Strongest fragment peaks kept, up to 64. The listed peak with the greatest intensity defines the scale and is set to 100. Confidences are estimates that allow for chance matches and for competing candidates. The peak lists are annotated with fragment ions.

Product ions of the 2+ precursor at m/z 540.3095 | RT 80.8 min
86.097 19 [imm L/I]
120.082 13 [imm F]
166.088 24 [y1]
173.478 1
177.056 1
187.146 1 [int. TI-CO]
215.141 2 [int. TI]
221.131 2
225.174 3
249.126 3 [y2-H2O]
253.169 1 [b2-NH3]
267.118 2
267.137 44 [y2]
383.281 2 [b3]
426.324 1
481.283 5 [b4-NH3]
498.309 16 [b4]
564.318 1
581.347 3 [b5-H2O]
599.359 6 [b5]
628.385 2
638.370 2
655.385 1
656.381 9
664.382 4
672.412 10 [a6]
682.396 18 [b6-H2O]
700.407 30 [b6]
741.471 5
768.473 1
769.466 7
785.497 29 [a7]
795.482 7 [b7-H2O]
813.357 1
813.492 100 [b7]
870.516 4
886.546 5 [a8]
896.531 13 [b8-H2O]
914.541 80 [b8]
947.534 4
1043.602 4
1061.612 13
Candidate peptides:
1. RLLDTTITF, secure
Molecular formula: C49H82N12O15; Cleavages seen: 6 of 8; Protein match: ER membrane protein complex subunit 1 (EMC1, Q8N766); Position in protein: 385-393; Taxon: Homo sapiens; Observed mass: 1078.604 Da; Residues the ladder does not order: R1-L3

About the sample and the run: Sample: Homo sapiens. Sample details: run type: fraction series; strain: SK-N-MC expressing HLA-A*02:01; material: cells; health: Ewing sarcoma; treatment: untreated; extract: HLA class I peptides (bb7.2 immunoprecipitation); fraction: 10. A protease was not used on the sample before the peptides were measured. Spectrometer: Orbitrap Fusion.